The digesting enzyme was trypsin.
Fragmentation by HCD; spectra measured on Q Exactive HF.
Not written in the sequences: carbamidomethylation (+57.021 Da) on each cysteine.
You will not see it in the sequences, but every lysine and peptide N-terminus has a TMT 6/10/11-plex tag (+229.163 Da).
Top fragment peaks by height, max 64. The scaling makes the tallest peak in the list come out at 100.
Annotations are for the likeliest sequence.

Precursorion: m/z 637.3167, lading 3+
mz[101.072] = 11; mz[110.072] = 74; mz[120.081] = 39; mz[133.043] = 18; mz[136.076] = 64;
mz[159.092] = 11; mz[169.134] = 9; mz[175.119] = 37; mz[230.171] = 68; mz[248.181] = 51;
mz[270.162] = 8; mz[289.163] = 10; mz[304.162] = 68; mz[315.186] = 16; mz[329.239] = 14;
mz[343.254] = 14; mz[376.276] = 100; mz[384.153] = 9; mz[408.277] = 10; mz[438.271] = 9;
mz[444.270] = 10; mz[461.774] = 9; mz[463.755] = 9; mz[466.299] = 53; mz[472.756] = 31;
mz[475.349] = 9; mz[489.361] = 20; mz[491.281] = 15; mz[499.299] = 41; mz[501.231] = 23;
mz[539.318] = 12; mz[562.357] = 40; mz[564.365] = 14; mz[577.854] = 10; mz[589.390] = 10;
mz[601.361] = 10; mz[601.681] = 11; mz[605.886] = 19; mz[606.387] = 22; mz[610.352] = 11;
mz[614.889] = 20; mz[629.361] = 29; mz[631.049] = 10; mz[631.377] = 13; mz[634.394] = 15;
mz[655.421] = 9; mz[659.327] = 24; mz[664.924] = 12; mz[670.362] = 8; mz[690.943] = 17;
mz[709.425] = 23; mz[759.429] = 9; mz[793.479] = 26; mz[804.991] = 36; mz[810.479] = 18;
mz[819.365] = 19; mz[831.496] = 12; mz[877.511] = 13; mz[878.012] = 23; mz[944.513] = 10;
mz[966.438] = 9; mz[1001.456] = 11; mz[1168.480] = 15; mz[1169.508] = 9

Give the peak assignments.
175.119,y(1)
289.163,y(3)
499.299,y(5)
659.327,y(6)
819.365,y(7)
966.438,y(8)
1168.480,y(10)
329.239,b(1)
466.299,b(2)
629.361,b(3)
315.186,b(3)²⁺
944.513,b(6)
472.756,b(6)²⁺
463.755,b(6)-H2O²⁺
601.361,a(3)
110.072,immonium H
120.081,immonium F
133.043,immonium C(cam)
136.076,immonium Y
230.171,cleaved tag

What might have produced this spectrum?
VHYLSDFCCPLGGR
Confidence: confident

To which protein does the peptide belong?
FA core complex associated protein 100 (Faap100, A0A8I5ZNL4), residues 39 to 52 (other genes whose proteins hold it: 1).

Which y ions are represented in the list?
y1, y3, y5, y6, y7, y8 and y10.

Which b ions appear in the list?
b1, b2, b3 and b6.

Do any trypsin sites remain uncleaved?
None present.